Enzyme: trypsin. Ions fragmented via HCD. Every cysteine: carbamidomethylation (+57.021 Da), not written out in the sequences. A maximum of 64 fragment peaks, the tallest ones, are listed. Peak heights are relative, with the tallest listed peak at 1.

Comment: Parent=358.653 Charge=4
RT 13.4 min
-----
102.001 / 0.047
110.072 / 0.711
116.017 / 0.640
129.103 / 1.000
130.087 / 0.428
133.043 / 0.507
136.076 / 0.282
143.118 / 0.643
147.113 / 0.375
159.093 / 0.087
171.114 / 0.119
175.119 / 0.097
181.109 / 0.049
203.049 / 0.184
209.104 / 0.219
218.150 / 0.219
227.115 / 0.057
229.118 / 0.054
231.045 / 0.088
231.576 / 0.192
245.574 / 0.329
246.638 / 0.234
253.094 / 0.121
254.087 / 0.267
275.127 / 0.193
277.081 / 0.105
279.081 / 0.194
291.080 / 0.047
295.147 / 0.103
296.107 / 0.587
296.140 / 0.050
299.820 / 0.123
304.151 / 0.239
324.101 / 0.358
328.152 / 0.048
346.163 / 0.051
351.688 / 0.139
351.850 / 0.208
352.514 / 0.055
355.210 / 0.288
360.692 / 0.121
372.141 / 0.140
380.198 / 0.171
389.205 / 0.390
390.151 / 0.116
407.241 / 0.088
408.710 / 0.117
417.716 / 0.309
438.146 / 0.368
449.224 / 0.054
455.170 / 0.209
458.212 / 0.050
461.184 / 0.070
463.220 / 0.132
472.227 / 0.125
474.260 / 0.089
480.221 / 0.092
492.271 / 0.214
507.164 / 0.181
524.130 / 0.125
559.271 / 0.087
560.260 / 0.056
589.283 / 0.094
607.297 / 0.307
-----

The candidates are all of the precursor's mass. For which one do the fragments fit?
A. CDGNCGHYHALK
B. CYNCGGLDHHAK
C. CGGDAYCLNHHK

Candidate B. How many b and y ions does each candidate match? 1 for A, 12 for B and 1 for C.

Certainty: 0.99
Annotated peaks: y(1) at 147.113 | y(2) at 218.150 | y(3) at 355.210 | y(4) at 492.271 | y(4)²⁺ at 246.638 | y(5) at 607.297 | y(5)²⁺ at 304.151 | y(6)²⁺ at 360.692 | y(7)²⁺ at 389.205 | y(8)²⁺ at 417.716 | b(2) at 324.101 | b(3) at 438.146 | y(1)-H2O at 129.103 | y(1)-NH3 at 130.087 | y(4)-H2O at 474.260 | y(5)-H2O at 589.283 | y(5)-H2O²⁺ at 295.147 | y(6)-H2O²⁺ at 351.688 | y(7)-H2O²⁺ at 380.198 | y(8)-H2O²⁺ at 408.710 | a(1) at 133.043 | a(2) at 296.107 | internal GL-CO at 143.118 | internal GL at 171.114 | internal HA-CO at 181.109 | internal HA at 209.104 | internal LD at 229.118 | internal DH at 253.094 | internal HH at 275.127 | internal HHA at 346.163 | internal DHH at 390.151 | immonium H at 110.072 | immonium Y at 136.076